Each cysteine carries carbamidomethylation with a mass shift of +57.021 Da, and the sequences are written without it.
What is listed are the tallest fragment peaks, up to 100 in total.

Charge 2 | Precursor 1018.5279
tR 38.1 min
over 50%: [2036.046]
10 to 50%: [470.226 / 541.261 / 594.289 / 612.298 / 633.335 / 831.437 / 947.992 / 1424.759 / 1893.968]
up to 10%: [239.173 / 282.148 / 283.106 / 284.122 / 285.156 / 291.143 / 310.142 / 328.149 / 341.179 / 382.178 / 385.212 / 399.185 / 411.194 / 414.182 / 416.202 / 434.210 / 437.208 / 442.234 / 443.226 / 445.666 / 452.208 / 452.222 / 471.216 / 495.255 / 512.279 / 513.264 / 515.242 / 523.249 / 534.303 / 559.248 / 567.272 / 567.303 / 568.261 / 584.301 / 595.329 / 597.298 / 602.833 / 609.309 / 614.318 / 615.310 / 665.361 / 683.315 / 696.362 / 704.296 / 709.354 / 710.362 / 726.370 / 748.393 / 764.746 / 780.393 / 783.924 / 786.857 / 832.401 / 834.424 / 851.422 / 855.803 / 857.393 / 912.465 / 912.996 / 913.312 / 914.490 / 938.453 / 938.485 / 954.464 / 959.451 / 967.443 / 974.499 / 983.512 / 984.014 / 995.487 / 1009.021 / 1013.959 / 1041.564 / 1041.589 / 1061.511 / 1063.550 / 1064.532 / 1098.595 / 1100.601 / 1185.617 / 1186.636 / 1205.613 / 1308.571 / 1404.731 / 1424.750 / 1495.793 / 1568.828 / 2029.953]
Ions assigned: y3 437.208; y5 633.335; y7 831.437; y9 1041.564; y10 1098.595; y11 1185.617; y14 1424.750; y15 1495.793; y15++ 748.393; y16++ 783.924; y19 1893.968; b4 341.179; b5 470.226; b6 541.261; b7 612.298; b8 709.354; b9 780.393; b10 851.422; b11 938.453; b12 995.487; b14 1205.613; y11-H2O++ 584.301; y19-H2O++ 938.485; y20-NH3++ 974.499; b5-H2O 452.208; b6-H2O 523.249; b7-H2O 594.289; a6 513.264; parent 2036.046; int. PTE-H2O 310.142; int. PTE 328.149; int. APTE 399.185; int. PTEAAP 567.272
Candidate: AAPTEAAPAASGPLPTPVFDR
ID confidence: 99%
Next best: none
PTMs: none; Chemical formula: C91H142N24O29; Theoretical neutral mass: 2035.0375 Da; Explained intensity: 72%; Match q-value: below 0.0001; Precursor neutral mass: 2035.041 Da

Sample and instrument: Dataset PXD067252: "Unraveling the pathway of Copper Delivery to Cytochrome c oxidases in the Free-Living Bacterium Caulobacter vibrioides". The sample comes from Caulobacter vibrioides NA1000. Recorded for this sample: strain: NA1000; material: whole cells. Proteins were cut into peptides with trypsin. The mass spectrometer was timsTOF Pro.